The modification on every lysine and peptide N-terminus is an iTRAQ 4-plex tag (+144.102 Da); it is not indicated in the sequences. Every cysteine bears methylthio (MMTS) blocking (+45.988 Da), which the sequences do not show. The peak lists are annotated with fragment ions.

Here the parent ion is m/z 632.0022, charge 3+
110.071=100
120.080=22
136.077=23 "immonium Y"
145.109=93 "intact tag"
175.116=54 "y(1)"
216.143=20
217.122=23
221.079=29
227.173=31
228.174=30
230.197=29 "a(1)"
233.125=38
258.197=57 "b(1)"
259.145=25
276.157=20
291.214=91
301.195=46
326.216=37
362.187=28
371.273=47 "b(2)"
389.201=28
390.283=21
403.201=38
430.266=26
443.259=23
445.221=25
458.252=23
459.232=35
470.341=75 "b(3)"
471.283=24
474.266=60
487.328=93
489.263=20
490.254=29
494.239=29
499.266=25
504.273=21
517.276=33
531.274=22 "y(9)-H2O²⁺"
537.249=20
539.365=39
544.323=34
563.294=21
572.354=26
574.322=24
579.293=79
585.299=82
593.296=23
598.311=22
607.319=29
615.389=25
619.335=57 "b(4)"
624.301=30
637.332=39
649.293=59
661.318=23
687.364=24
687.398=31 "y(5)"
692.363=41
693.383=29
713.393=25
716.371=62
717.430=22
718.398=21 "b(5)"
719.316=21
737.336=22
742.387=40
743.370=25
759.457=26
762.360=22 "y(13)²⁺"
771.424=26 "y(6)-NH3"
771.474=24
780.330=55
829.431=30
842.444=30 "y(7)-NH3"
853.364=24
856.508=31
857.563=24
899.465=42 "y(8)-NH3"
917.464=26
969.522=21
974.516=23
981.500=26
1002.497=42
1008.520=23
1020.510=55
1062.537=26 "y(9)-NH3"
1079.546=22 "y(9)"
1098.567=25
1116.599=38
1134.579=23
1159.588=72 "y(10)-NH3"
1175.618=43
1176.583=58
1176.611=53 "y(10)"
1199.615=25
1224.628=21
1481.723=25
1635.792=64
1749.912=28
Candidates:
1. IIVCVPYGATQVERR: 0.99
Modifications: only the fixed ones; Intensity explained: 22%; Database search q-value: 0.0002; From protein: Cell shape-determining protein MreB (mreB, A0A2W1KDQ0); Protein positions: 111-125; Neutral mass: 1892.985 Da

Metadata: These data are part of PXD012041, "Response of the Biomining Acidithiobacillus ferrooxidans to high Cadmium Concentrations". Sampled organism(s): Acidithiobacillus ferrooxidans ATCC 53993. Cleavage enzyme: trypsin. Spectra were acquired on TripleTOF 5600.